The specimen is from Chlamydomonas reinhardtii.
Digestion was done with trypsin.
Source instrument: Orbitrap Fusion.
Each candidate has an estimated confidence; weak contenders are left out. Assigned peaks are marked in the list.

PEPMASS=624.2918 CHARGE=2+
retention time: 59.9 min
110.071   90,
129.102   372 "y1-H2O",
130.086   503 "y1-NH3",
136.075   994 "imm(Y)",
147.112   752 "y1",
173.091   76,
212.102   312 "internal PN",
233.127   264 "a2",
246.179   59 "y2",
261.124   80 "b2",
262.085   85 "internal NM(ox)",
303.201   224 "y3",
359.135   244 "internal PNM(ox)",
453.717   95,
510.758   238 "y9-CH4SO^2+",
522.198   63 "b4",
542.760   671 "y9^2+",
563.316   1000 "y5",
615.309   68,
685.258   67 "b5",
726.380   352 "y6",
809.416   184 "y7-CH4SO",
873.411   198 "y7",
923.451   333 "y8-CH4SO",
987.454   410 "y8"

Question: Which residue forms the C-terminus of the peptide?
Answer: Residue: lysine (K).

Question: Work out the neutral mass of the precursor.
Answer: 1246.569 Da, calculated as (m/z − 1.00728) × 2.

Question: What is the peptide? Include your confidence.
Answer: YPNM(ox)YPYGVK
Match confidence: high

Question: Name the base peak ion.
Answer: At m/z 563.316: y5, corresponding to the last 5 residues (PYGVK), charge 1+.

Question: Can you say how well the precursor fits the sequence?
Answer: Error in ppm: -0.2 (calculated m/z 624.2919).

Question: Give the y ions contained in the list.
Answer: y1, y2, y3, y5, y6, y7, y8 and y9.